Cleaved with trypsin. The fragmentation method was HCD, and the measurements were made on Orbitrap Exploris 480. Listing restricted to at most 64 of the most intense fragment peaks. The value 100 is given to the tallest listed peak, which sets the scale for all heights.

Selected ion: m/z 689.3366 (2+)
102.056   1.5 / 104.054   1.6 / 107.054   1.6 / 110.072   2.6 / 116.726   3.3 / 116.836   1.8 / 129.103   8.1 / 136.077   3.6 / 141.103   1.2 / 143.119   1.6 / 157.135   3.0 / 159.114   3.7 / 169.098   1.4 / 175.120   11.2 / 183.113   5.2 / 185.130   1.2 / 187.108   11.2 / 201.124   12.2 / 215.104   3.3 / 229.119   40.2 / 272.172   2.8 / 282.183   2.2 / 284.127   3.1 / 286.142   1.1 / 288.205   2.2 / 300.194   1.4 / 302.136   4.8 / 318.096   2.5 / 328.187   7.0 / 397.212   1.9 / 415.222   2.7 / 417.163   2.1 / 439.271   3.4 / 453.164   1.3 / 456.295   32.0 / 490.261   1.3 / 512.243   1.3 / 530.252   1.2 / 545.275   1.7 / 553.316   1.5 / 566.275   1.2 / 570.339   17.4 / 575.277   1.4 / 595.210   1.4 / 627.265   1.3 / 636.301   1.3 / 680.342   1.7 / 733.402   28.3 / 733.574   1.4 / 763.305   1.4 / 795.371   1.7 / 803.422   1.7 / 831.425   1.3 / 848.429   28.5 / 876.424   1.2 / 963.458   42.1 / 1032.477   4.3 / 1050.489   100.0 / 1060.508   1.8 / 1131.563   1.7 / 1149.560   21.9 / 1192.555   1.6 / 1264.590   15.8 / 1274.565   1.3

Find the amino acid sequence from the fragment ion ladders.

The precursor sits at m/z 689.3366 with charge 2+, so the neutral mass is 1376.659 Da.

Reading the y ions from the C-terminus, with water plus a proton (19.018) as the start:
y1 175.120: +156.102 = R
y2 288.205: +113.085 = L/I
y4 456.295: +168.090 = a gap that fits A + P (order open)
y5 570.339: +114.044 = N
y6 733.402: +163.063 = Y
y7 848.429: +115.027 = D
y8 963.458: +115.029 = D
y9 1050.489: +87.031 = S
y10 1149.560: +99.071 = V
y11 1264.590: +115.030 = D
Last y -> MH+ (whole peptide): 113.08 = L/I

The b series goes from the N-terminus, and its starting value is a proton (1.007):
b2 229.119: +228.112 = a gap that fits D + L/I, or E + V, or M + P (order open)
b3 328.187: +99.068 = V
b4 415.222: +87.035 = S
b5 530.252: +115.030 = D

These singly charged ions give only part of the sequence: LDVSDDYN[gap 168.090]LR. L is written for L/I.

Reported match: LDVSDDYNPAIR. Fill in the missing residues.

168.090: PA, 168.090 by calculation
Total: 1376.657 Da calculated, 1376.659 Da from the precursor.

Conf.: 0.99
What each peak is:
m/z 136.077: Imm-Y
m/z 141.103: int(PA-CO)
m/z 157.135: int(AI-CO)
m/z 159.114: int(VS-CO)
m/z 169.098: int(PA)
m/z 175.120: y1
m/z 185.130: int(AI)
m/z 187.108: int(VS)
m/z 201.124: a2
m/z 215.104: int(DV)
m/z 229.119: b2
m/z 282.183: int(PAI)
m/z 284.127: int(DVS-H2O)
m/z 288.205: y2
m/z 300.194: a3
m/z 302.136: int(DVS)
m/z 318.096: int(SDD)
m/z 328.187: b3
m/z 397.212: b4-H2O
m/z 415.222: b4
m/z 417.163: int(DVSD)
m/z 439.271: y4-NH3
m/z 456.295: y4
m/z 512.243: b5-H2O
m/z 530.252: b5
m/z 553.316: y5-NH3
m/z 566.275: y10-H2O²⁺
m/z 570.339: y5
m/z 575.277: y10²⁺
m/z 627.265: b6-H2O
m/z 733.402: y6
m/z 848.429: y7
m/z 963.458: y8
m/z 1032.477: y9-H2O
m/z 1050.489: y9
m/z 1149.560: y10
m/z 1264.590: y11